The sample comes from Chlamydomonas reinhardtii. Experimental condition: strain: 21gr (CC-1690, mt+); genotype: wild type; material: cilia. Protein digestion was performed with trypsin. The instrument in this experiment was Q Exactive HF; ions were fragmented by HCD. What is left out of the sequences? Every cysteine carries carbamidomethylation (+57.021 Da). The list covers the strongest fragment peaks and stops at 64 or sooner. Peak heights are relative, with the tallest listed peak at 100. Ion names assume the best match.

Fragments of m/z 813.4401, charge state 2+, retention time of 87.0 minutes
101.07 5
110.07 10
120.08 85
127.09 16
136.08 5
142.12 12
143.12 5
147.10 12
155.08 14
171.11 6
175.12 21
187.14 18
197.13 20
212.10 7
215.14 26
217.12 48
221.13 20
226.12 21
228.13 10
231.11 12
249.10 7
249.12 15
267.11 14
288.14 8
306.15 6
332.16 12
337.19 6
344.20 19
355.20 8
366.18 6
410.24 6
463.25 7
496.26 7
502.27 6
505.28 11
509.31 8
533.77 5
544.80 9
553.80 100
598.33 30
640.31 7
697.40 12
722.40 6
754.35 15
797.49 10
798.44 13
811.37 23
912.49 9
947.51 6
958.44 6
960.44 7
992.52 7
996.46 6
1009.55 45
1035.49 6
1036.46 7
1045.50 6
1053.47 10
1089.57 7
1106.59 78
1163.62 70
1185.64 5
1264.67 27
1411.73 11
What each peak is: 553.80 y(10)²⁺, 120.08 F immonium, 1106.59 y(10), 1163.62 y(11), 217.12 y(2), 1009.55 y(9), 598.33 y(5), 1264.67 y(12), 215.14 b(2), 226.12 int. PQ, 221.13 int. TF-CO, 197.13 b(2)-H2O, 344.20 b(3)-H2O, 187.14 a(2), 127.09 int. GP-CO, 249.12 int. TF, 155.08 int. GP, 798.44 y(7), 697.40 y(6), 231.11 int. TF-H2O, 1411.73 y(13), 505.28 y(9)²⁺, 544.80 y(10)-H2O²⁺, 912.49 y(8), 288.14 int. FTG-H2O, 1089.57 y(10)-NH3, 212.10 int. PN, 463.25 b(4), 992.52 y(9)-NH3, 502.27 b(5)-H2O, 306.15 int. FTG, 101.07 Q immonium
Proposed sequence: LTFTGPPNTVRPQPT
Estimated confidence: 99%
Molecular formula: C73H116N20O22; Calculated mass: 1624.8573 Da; Explained intensity: 73%; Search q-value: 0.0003; Measured neutral mass: 1624.866 Da; Specificity: one end was not made by the enzyme; Residues whose order the peaks leave open: L1-T2, R11-Q13, P14-T15